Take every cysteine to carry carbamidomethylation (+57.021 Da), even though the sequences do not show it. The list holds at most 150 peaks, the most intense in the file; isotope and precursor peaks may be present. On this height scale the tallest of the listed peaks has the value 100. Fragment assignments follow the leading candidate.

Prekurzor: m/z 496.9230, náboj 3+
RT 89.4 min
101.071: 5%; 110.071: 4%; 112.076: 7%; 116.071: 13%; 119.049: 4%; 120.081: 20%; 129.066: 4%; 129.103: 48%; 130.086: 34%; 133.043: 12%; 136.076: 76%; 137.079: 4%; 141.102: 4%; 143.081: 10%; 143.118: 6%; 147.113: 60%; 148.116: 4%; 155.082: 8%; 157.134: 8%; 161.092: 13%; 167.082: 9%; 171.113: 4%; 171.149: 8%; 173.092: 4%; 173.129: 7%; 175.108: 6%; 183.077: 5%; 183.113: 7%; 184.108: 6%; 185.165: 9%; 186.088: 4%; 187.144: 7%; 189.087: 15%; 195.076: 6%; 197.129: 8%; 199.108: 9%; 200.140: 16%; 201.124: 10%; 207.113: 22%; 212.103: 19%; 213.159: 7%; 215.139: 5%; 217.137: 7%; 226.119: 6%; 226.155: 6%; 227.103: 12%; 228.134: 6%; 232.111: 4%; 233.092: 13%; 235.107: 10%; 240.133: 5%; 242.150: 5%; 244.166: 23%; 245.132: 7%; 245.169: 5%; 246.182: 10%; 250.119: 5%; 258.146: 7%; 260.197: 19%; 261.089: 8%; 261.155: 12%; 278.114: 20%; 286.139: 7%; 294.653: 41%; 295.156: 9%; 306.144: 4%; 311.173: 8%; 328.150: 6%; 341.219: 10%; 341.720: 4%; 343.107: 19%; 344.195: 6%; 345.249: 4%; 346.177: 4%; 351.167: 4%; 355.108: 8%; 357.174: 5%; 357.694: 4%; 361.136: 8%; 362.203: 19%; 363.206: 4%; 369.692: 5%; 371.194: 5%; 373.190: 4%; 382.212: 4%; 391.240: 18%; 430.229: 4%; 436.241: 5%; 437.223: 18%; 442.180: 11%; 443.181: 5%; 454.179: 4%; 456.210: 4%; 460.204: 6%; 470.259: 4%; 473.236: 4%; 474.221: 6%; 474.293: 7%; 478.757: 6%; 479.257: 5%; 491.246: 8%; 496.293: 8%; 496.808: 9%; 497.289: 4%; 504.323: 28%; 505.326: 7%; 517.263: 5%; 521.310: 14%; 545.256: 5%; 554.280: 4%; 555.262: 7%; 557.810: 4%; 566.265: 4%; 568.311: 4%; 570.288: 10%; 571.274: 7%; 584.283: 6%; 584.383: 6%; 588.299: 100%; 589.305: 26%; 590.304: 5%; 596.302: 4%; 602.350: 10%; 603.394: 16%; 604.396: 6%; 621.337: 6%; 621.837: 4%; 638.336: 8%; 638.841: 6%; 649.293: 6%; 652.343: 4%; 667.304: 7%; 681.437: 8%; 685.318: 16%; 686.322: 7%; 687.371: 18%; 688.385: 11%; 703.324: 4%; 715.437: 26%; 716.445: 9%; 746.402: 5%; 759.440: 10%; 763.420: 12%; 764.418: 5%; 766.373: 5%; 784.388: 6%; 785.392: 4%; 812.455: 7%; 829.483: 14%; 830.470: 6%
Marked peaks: y1-H2O = 129.103, y1-NH3 = 130.086, y1 = 147.113, y1 13C = 148.116, a2 = 161.092, y3-NH3^2 = 173.092, b2 = 189.087, int GTV-H2O = 240.133, int IAG = 242.150, int GTV = 258.146, y2 = 261.155, y5-NH3^2 = 286.139, y5^2 = 294.653, y5^2 13C = 295.156, int PET = 328.150, y3-H2O = 344.195, int GDIA = 357.174, b4 = 361.136, y3 = 362.203, y3 13C = 363.206, b5-H2O = 456.210, y4-H2O = 473.236, b5 = 474.221, y4 = 491.246, a6 = 517.263, b6 = 545.256, y5-H2O = 570.288, y5-NH3 = 571.274, y5 = 588.299, y5 13C = 589.305, y5 13C2 = 590.304, b8-H2O = 685.318, b8-H2O 13C = 686.322, y6 = 687.371, b8 = 703.324, b9-H2O = 784.388, b9-H2O 13C = 785.392
Sequences that fit:
* STGDIAGTVVPETNK [99%]
Molecular formula: C62H105N17O25; Precursor mass error: +0.3 ppm; Intensity explained: 35%; Order taken from the database: S1-T2, G3-D4, G7-T8

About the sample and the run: Biological source: Homo sapiens. Experimental condition: material: colorectal tissue, microdissected cells (FFPE); clinical group: adenoma. Protein digestion was performed with trypsin. Ion dissociation was performed by HCD.